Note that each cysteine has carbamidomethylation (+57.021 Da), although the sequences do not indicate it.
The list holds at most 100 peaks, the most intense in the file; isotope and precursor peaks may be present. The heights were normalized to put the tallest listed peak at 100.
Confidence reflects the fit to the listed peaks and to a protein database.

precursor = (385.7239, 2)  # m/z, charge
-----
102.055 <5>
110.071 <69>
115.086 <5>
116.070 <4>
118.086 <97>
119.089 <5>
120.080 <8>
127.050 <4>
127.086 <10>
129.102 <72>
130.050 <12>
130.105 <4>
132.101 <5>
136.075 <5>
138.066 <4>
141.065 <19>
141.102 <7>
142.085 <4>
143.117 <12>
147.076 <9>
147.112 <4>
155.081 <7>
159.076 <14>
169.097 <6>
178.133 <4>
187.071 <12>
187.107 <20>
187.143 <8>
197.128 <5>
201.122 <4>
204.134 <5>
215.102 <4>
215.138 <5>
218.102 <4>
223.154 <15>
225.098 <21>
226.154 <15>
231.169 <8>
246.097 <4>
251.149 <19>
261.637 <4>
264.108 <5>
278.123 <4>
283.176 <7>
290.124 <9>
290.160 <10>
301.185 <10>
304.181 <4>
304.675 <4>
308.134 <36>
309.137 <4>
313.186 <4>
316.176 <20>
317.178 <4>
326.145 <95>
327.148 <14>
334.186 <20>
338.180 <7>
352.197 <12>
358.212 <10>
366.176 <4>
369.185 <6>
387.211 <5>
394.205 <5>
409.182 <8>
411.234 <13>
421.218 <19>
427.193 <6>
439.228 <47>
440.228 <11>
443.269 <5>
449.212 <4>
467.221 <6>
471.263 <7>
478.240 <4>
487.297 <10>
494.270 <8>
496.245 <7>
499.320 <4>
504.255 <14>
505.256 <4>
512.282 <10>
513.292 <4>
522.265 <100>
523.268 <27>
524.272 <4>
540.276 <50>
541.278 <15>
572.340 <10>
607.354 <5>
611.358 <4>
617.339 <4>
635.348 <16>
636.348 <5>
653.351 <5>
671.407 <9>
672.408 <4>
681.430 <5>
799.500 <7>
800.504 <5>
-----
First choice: TSHITIV [likely, 80%]
Observed mass: 769.433 Da
Interpreted peaks: {"118.09": "y1 +V", "231.17": "y2 +I", "326.15": "b3 +TSH", "439.23": "b4 +I", "540.28": "b5 +T", "308.13": "b3-H2O", "421.22": "b4-H2O", "522.27": "b5-H2O", "261.64": "b5-H2O²⁺", "635.35": "b6-H2O", "411.23": "a4", "512.28": "a5", "187.14": "int IT-CO", "197.13": "int IT-H2O", "215.14": "int IT", "223.15": "int HI-CO", "225.10": "int SH", "251.15": "int HI", "334.19": "int HIT-H2O", "338.18": "int SHI", "352.20": "int HIT", "110.07": "imm. H", "119.09": "y1 isotope", "309.14": "b3-H2O isotope", "327.15": "b3 isotope", "440.23": "b4 isotope", "523.27": "b5-H2O isotope", "524.27": "b5-H2O 2nd isotope", "541.28": "b5 isotope", "636.35": "b6-H2O isotope"}

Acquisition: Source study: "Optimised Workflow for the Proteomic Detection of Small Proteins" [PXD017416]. The sample under study is from Bacillus subtilis subsp. subtilis str. 168. Conditions of this sample: strain: 168 trp+; material: cells (intracellular proteins); extract: Lys-C digest; method: Q Exactive, HCD. Peptide fragmentation: HCD.